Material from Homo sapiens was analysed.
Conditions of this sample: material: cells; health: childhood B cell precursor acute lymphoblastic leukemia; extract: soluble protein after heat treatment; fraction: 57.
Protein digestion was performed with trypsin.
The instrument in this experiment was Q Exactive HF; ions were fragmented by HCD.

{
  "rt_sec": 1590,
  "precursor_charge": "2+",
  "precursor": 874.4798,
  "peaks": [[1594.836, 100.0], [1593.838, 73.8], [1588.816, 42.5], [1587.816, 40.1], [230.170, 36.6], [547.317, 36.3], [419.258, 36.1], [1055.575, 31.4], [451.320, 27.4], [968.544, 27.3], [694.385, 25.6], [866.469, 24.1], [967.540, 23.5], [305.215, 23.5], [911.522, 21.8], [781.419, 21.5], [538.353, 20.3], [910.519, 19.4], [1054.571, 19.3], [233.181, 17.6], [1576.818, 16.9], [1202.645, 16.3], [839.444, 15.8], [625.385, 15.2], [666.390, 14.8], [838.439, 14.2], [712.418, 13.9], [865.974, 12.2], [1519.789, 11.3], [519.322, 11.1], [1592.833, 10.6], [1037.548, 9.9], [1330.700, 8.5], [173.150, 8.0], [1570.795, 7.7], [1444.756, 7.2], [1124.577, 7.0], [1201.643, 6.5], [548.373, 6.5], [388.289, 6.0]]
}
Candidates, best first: {"(tmtpro)-NQFSGPTSSSK(tmtpro)": 0.99}
Modifications: a TMTpro tag on the N-terminus and a TMTpro tag on K11 | Elemental formula: C63[13C]14H124N16[15N]4O25 | Calculated monoisotopic mass: 1746.9398 Da | Precursor mass error: +3.0 ppm | Cleavages seen: 9 of 10 | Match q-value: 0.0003 | From protein: 1-phosphatidylinositol 4,5-bisphosphate phosphodiesterase beta-2 (PLCB2, Q00722) | Species: Homo sapiens | Neutral mass: 1746.945 Da
Fragment assignments: 451.32 = y1, 538.35 = y2, 625.39 = y3, 712.42 = y4, 910.52 = y6, 967.54 = y7, 1054.57 = y8, 1201.64 = y9, 419.26 = b1, 547.32 = b2, 694.39 = b3, 781.42 = b4, 838.44 = b5, 1037.55 = y8-NH3, 519.32 = a2, 666.39 = a3, 305.22 = tag ion, 911.52 = y6 iso1, 968.54 = y7 iso1